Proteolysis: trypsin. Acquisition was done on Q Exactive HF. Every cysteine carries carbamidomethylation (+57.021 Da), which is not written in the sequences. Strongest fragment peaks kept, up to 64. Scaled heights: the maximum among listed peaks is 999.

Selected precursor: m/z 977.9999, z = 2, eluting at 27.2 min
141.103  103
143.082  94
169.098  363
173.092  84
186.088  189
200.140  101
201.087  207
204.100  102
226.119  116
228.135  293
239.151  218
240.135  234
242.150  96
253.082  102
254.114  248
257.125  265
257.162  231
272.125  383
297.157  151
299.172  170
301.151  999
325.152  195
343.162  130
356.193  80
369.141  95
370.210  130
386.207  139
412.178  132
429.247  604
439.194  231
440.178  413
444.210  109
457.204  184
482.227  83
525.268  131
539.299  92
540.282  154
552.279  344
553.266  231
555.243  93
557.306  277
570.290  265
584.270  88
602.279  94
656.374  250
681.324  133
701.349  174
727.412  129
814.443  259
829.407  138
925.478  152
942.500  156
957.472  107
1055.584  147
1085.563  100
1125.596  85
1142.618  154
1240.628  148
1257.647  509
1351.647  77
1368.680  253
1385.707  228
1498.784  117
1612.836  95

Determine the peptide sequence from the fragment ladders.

Precursor (2+) at m/z 977.9999: neutral mass 1953.985 Da.

Reading from the C-terminal end, the y series starts at water plus a proton (19.018):
y2 204.100: +185.082 = maybe A + N, or G + Q; order not shown
y3 301.151: +97.051 = P
y4 429.247: +128.096 = K
y5 557.306: +128.059 = Q
y6 656.374: +99.068 = V
y7 727.412: +71.038 = A
y8 814.443: +87.031 = S
y9 942.500: +128.057 = Q
y10 1055.584: +113.084 = L/I
y11 1142.618: +87.034 = S
y12 1257.647: +115.029 = possibly D
y13 1385.707: +128.060 = Q
y14 1498.784: +113.077 = L/I
y15 1612.836: +114.052 = N
Gap from the last y ion to MH+: 342.16 = a stretch that the mass alone does not identify

Stepping through the b ions from the N-terminus, beginning from a proton (1.007):
b2 201.087: +200.080 = maybe A + E; order not shown
b3 272.125: +71.038 = A
b4 343.162: +71.037 = A
b5 457.204: +114.042 = N
b6 570.290: +113.086 = L/I

Result: <gap 200.080>AANLQ<gap 115.029>SLQSAVQKP<gap 185.082>, incomplete where a mass is shown. Each L may be isoleucine.

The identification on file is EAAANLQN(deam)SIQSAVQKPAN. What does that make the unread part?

200.080: EA, 200.080 by calculation
115.029: N(deam), 115.027 by calculation
185.082: AN, 185.080 by calculation
Calculated mass 1953.976 Da; observed 1953.985 Da.

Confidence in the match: near certain
Peak annotations:
141.10 → int PA-CO
143.08 → int AA
169.10 → int PA
173.09 → a2
186.09 → y2-H2O
200.14 → int NL-CO
201.09 → b2
204.10 → y2
228.14 → int NL
242.15 → int LQ
254.11 → b3-H2O
257.13 → int AAN
257.16 → int QK
272.13 → b3
299.17 → int ANL
301.15 → y3
325.15 → b4-H2O
343.16 → b4
356.19 → int NLQ
370.21 → int AANL
386.21 → int QSAV
429.25 → y4
439.19 → b5-H2O
440.18 → b5-NH3
444.21 → int LQN(deam)S
457.20 → b5
540.28 → y5-NH3
552.28 → b6-H2O
553.27 → b6-NH3
557.31 → y5
570.29 → b6
656.37 → y6
681.32 → b7-NH3
727.41 → y7
814.44 → y8
925.48 → y9-NH3
942.50 → y9
1055.58 → y10
1125.60 → y11-NH3
1142.62 → y11
1240.63 → y12-NH3
1257.65 → y12
1368.68 → y13-NH3
1385.71 → y13
1498.78 → y14
1612.84 → y15